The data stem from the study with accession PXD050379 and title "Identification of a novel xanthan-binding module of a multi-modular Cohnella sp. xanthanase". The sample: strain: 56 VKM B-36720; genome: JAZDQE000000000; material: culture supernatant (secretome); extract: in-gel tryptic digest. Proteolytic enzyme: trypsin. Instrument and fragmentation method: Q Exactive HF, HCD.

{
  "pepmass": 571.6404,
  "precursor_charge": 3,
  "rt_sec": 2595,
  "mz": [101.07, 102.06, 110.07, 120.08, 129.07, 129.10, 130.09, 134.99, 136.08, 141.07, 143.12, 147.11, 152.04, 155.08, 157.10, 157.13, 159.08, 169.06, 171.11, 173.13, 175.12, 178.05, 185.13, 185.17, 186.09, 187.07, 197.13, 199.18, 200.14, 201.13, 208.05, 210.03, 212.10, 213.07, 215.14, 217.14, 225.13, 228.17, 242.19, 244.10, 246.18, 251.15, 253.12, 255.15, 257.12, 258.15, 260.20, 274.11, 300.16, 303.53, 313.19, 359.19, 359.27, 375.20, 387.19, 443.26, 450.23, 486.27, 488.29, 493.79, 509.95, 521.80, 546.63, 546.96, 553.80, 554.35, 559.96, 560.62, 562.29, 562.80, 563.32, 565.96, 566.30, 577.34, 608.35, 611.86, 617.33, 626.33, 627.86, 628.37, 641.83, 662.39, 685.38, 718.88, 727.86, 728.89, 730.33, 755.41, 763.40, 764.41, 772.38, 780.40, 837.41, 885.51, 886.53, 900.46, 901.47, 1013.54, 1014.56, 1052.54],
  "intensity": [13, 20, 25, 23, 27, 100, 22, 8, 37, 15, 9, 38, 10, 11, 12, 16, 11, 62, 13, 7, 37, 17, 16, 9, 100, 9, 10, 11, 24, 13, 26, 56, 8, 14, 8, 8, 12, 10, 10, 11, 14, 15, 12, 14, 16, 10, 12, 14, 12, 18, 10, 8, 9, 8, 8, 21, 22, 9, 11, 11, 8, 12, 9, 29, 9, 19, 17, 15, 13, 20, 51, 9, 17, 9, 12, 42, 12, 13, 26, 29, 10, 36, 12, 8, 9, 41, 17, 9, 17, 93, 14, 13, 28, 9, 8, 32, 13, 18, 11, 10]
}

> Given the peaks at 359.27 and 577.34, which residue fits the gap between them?
Subtraction gives 218.07, which matches the residue mass of tryptophan (W) with dioxidation (218.07).

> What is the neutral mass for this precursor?
Mass (neutral) 1711.899 Da, computed as (m/z − 1.00728) × 3.

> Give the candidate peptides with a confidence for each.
{"GQASDIKIHADW[Dioxidation]IVK": "very likely, 90%"}

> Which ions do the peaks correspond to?
101.07	immonium Q
110.07	immonium H
129.10	y1-H2O
130.09	y1-NH3
147.11	y1
169.06	b2-NH3
186.09	b2
246.18	y2
257.12	b3
274.11	internal ASD
359.27	y3
387.19	internal ASDI
486.27	y12^3
509.95	y13^3
562.80	y9-NH3^2
565.96	parent-NH3^3
566.30	parent-NH3^3 M+1
577.34	y4
627.86	y10^2
628.37	y10^2 M+1
685.38	y11^2
728.89	y12^2
755.41	y13-H2O^2
763.40	y6
764.41	y13^2
900.46	y7
1013.54	y8